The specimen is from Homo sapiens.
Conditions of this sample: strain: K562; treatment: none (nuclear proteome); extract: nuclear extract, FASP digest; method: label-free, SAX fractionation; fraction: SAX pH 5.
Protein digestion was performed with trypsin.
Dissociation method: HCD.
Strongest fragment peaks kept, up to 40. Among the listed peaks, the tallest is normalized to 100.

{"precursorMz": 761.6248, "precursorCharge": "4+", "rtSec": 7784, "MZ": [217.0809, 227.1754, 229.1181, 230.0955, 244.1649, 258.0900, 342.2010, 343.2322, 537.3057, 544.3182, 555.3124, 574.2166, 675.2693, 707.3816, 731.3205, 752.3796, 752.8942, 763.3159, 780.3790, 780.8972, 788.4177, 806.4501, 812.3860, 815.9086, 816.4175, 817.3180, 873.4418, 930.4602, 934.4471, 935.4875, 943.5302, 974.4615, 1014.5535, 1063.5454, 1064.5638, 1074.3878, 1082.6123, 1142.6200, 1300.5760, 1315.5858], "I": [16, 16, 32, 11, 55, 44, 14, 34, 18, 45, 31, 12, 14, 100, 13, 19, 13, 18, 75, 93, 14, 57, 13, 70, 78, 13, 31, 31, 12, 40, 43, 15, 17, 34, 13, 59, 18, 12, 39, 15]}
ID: ILPC[Carbamidomethyl]PTSEDTADLAGC[Carbamidomethyl]SLQAYPKPDVPK (prob. 90%)
PTMs: carbamidomethylation on C4 and carbamidomethylation on C16 | Formula: C132H211N33O45S2 | Calculated monoisotopic mass: 3042.4678 Da | Precursor mass error: +0.7 ppm | Bonds covered: 9 of 27 | Protein match: Hemogen (HEMGN, Q9BXL5) | Protein positions: 241-268 | Taxon: Homo sapiens | Precursor neutral mass: 3042.470 Da | Order taken from the database: P3-D12, A14-L18, Y21-K23, P24-D25, P27-K28
Interpreted peaks: b2 at 227.1754, y2 at 244.1649, y3 at 343.2322, y5-H2O at 537.3057, y5 at 555.3124, y15++ at 815.9086, y15++ M+1 at 816.4175, y8 at 943.5302, y9 at 1014.5535, y10 at 1142.6200, b12 at 1300.5760